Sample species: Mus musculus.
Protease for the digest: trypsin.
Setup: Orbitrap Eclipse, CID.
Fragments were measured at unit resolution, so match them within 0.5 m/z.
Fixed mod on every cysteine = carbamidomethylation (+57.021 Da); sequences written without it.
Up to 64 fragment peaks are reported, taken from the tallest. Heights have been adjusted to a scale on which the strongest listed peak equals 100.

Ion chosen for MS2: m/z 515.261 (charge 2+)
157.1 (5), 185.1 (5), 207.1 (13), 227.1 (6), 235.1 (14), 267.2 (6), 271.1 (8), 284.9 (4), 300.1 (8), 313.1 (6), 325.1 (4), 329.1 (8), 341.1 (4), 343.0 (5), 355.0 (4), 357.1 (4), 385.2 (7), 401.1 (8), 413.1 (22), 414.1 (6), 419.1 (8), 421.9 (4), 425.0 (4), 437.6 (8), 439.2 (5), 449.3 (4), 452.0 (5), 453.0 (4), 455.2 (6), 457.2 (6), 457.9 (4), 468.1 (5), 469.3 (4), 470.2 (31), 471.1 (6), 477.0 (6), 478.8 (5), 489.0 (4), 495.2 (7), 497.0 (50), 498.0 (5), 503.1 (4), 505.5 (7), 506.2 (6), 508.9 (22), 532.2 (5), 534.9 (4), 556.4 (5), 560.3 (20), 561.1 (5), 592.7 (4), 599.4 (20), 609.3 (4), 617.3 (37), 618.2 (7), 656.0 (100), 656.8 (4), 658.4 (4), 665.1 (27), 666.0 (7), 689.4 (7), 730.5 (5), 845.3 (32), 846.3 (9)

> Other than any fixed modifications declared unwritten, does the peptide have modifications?
No, nothing to report.

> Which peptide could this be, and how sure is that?
LADLFGWAH, very strong

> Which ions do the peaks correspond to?
y2 +AH = 227.1 | y3 +W = 413.1 | y4 +G = 470.2 | y7 +DLF = 845.3 | b2 +LA = 185.1 | b3 +D = 300.1 | b5 +LF = 560.3 | b6-H2O = 599.4 | a2 = 157.1 | y5 or b6 = 617.3 | y3 isotope = 414.1 | y4 isotope = 471.1 | b5 isotope = 561.1 | y7 isotope = 846.3

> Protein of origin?
Gamma-adducin (Add3, Q9QYB5), residues 147 to 155.

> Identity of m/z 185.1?
mz=185.1; ion=b2; description=the first 2 residues (LA), charge 1+

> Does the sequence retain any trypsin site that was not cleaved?
Missed cleavages: none.